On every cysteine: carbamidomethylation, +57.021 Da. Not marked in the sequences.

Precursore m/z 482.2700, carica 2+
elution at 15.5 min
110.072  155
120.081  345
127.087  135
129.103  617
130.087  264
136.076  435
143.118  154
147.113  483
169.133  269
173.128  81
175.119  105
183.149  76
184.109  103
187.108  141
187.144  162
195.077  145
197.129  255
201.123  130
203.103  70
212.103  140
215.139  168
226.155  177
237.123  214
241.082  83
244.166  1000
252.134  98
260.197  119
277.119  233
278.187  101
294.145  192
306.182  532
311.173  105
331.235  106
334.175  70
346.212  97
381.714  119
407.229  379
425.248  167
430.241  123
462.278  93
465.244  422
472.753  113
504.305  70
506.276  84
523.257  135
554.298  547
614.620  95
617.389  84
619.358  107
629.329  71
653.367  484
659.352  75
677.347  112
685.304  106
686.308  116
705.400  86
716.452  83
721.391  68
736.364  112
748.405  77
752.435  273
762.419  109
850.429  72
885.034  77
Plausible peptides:
1) NPVVFYPK	99%
Calculated mass: 962.5226 Da; Mass error: +3.0 ppm; Intensity explained: 54%; From protein: NAD(P)H-hydrate epimerase (NNR1, P40165); Location: 87-94; Order not fixed by the main ion series: none
Ion assignments:
120.081  F immonium
129.103  y1-H2O
130.087  y1-NH3
136.076  Y immonium
147.113  y1
169.133  internal PV-CO
184.109  a2
195.077  b2-NH3
197.129  internal PV
212.103  b2
226.155  y2-H2O
244.166  y2
294.145  b3-NH3
311.173  b3
346.212  internal VVF
407.229  y3
425.248  y7^2+
554.298  y4
653.367  y5
752.435  y6

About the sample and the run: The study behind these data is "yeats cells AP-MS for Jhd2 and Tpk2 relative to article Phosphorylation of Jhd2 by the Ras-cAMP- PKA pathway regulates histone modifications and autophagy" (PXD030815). The sample was sourced from Saccharomyces cerevisiae. Digest: trypsin. Instrument: Q Exactive HF, HCD.